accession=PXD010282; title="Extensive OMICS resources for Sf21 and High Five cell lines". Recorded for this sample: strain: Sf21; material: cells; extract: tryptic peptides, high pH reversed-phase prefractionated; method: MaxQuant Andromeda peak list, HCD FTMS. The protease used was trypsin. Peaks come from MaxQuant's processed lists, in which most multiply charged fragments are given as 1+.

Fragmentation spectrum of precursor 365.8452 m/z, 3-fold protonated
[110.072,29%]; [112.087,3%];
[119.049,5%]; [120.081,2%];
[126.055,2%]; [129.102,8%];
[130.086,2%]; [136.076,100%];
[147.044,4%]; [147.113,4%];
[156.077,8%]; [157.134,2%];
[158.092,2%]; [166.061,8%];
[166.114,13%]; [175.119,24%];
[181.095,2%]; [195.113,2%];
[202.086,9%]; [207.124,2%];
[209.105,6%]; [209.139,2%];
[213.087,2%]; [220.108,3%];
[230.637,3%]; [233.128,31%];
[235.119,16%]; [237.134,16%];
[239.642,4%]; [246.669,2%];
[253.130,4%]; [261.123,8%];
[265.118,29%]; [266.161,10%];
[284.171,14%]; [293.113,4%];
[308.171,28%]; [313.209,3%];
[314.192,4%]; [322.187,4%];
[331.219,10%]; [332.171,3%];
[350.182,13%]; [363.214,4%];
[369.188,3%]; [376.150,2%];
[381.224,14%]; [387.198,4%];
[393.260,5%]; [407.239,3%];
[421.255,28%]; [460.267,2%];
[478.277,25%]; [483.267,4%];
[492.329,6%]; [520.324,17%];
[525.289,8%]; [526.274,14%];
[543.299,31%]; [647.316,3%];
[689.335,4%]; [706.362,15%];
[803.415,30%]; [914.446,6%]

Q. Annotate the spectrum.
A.
ion	m/z
y1 +R	175.119
y2 +R	331.219
y2^2	166.114
y4 +PD	543.299
y5 +Y	706.362
y6 +P	803.415
b2 +YE	293.113
y1-NH3	158.092
y2-H2O	313.209
y2-NH3	314.192
y4-H2O	525.289
y4-NH3	526.274
y5-NH3	689.335
y7-H2O	914.446
a2	265.118
PD internal	213.087
PY-CO internal	233.128
PY internal	261.123
PDR internal	369.188
YPD internal	376.150
imm R-NH3	112.087
imm Y	136.076

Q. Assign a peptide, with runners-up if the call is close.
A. YEPYPDRR
Match confidence: near certain
Not ruled out: none close

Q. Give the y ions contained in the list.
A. y1, y2, y4, y5 and y6.

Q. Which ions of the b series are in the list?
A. b2.

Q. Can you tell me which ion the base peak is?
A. The identity of the m/z 136.076 peak is imm Y: the immonium ion of tyrosine.

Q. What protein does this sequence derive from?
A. Uncharacterized protein CG7065 isoform X1 (LOC118262423, A0A9R0CUE5, Spodoptera frugiperda), residues 393 to 400 (shared; other genes: 1).